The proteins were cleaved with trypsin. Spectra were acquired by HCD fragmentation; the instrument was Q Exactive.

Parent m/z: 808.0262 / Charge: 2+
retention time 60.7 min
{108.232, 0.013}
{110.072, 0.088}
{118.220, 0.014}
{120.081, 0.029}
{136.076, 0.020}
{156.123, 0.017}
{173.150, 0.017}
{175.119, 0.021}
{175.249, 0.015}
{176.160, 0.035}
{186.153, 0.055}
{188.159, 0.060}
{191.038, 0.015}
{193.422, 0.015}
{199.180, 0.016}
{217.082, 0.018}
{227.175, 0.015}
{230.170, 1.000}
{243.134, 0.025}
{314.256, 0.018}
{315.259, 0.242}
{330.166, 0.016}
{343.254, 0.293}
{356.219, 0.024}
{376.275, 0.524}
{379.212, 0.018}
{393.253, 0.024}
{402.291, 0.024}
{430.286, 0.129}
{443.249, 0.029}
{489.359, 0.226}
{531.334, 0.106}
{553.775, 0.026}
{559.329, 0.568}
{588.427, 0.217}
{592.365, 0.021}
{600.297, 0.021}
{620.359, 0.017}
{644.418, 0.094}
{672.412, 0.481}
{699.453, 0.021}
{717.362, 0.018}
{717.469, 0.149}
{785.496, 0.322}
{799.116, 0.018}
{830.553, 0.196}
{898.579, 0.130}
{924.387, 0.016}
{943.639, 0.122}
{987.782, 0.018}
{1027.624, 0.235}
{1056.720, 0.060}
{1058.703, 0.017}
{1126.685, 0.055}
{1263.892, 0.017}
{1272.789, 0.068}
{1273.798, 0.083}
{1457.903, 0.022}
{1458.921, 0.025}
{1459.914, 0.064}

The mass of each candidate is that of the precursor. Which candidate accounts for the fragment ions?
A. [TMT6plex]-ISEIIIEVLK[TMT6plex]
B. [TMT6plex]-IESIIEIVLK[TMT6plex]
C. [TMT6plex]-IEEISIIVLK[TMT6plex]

A, that is, [TMT6plex]-ISEIIIEVLK[TMT6plex]. Matched b and y ions per candidate: 16 for A, 13 for B and 7 for C.

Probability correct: 0.99
Ions assigned: 376.275 y1; 489.359 y2; 588.427 y3; 717.469 y4; 830.553 y5; 943.639 y6; 1056.720 y7; 1272.789 y9; 343.254 b1; 430.286 b2; 559.329 b3; 672.412 b4; 785.496 b5; 898.579 b6; 1027.624 b7; 1126.685 b8; 699.453 y4-18; 315.259 a1; 402.291 a2; 531.334 a3; 644.418 a4; 199.180 internal-II-28; 217.082 internal-SE; 227.175 internal-II; 243.134 internal-EI; 330.166 internal-SEI; 356.219 internal-EII; 443.249 internal-SEII; 230.170 intact tag; 1273.798 y9 13C